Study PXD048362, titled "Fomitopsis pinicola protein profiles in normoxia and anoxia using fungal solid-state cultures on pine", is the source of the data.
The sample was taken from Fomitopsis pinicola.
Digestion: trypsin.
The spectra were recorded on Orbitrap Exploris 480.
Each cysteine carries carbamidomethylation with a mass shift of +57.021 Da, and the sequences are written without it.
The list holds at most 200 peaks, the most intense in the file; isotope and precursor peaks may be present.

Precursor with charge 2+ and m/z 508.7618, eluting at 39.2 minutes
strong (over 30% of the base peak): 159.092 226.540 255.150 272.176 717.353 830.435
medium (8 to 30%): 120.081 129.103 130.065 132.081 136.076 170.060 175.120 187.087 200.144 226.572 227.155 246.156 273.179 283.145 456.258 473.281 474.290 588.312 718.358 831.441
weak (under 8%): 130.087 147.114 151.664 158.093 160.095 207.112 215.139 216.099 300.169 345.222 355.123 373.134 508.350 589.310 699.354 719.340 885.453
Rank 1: WLEDQVAR - 99%
Modified residues: none | Precursor error: +0.3 ppm | Bonds covered: 7 of 7 | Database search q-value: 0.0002 | Protein match: Heat shock protein 70 (FOMPIDRAFT_1025113, S8DVH0) | Order not shown by the fragments: none
Matched peaks:
y1	175.12
y2	246.16
y3	345.22
y4	473.28
y5	588.31
y6	717.35
y7	830.44
b2	300.17
y1-NH3	158.09
y4-NH3	456.26
y6-H2O	699.35
a2	272.18
internal EDQ-H2O	355.12
internal EDQ	373.13
immonium W	159.09
immonium W iso1	160.10
a2 iso1	273.18
y5 iso1	589.31
y6 iso1	718.36
y7 iso1	831.44